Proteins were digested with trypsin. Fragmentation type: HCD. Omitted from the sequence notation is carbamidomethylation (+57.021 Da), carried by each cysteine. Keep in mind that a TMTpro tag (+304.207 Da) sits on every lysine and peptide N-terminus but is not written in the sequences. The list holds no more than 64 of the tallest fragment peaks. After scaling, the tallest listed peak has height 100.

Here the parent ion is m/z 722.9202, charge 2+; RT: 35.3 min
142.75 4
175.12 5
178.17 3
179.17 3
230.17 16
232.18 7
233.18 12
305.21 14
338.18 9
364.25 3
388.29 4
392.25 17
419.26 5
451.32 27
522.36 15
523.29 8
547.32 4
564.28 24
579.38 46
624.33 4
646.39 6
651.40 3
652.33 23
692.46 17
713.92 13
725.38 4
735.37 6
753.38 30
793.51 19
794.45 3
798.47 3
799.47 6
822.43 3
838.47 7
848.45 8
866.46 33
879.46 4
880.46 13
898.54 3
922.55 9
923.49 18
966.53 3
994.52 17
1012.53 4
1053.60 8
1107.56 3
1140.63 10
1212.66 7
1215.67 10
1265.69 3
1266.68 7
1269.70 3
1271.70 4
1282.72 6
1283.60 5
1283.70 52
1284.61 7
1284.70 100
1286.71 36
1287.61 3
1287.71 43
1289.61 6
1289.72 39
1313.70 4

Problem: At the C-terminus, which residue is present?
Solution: K, lysine.

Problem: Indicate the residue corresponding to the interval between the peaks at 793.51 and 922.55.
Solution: Peak-to-peak difference 129.04; matches glutamate (E), residue mass 129.04.

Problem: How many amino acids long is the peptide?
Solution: A total of 8 residues.

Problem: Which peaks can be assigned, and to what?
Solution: 451.32: y1+ +K | 522.36: y2+ +A | 579.38: y3+ +G | 692.46: y4+ +I | 793.51: y5+ +T | 922.55: y6+ +E | 1053.60: y7+ +M | 392.25: b1+ +S | 523.29: b2+ +M | 652.33: b3+ +E | 753.38: b4+ +T | 866.46: b5+ +I | 923.49: b6+ +G | 994.52: b7+ +A | 735.37: b4-H2O+ | 848.45: b5-H2O+ | 364.25: a1+ | 624.33: a3+ | 725.38: a4+ | 838.47: a5+ | 966.53: a7+ | 713.92: precursor-H2O++ | 305.21: intact tag

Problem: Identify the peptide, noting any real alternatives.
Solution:
#1 SMETIGAK (0.99)

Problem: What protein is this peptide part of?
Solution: Exocyst complex component 7 (Exoc7, O35250), residues 416 to 423 (other genes whose proteins hold it: 1).

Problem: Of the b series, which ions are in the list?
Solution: b1, b2, b3, b4, b5, b6 and b7.

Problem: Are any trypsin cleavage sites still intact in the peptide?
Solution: It has none.